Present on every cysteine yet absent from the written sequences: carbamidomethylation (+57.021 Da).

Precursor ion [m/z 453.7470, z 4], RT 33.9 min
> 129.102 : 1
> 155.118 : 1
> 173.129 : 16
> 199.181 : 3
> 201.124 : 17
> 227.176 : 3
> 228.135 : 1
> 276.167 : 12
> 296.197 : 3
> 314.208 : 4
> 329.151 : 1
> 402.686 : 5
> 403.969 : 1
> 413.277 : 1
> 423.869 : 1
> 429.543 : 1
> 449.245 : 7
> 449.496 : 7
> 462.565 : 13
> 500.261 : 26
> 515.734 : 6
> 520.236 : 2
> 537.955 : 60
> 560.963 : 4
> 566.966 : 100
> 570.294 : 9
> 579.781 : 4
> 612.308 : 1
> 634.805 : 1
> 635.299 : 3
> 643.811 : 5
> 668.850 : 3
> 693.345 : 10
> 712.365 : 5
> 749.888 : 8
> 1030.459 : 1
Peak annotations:
276.167 → y2 +TR
520.236 → y4 +ED
329.151 → y5^2 +H
402.686 → y6^2 +F
1030.459 → y8 +PE
515.734 → y8^2
579.781 → y9^2 +K
643.811 → y10^2 +Q
429.543 → y10^3
693.345 → y11^2 +V
462.565 → y11^3
749.888 → y12^2 +L
500.261 → y12^3
537.955 → y13^3 +L
566.966 → y14^3 +S
201.124 → b2 +LS
314.208 → b3 +L
634.805 → y10-H2O^2
635.299 → y10-NH3^2
296.197 → b3-H2O
173.129 → a2
449.245 → prec-H2O^4
449.496 → prec-NH3^4
199.181 → internal-LL-CO
227.176 → internal-LL
228.135 → internal-VQ
413.277 → internal-SLLV
Proposed sequence: LSLLVQKPEFHEDTR [0.99]
Elemental formula: C81H130N22O25 | Monoisotopic mass: 1810.9577 Da | Intensity explained: 92% | Bonds covered: 11 of 14 | Stretches of unproven order: P8-E9, E12-D13, T14-R15

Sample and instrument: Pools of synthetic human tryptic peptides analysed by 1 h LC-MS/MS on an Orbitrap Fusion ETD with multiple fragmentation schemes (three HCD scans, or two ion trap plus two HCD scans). Sample details: run type: standard. The technique used to fragment the peptides was HCD. Sample: chemically synthesised peptides.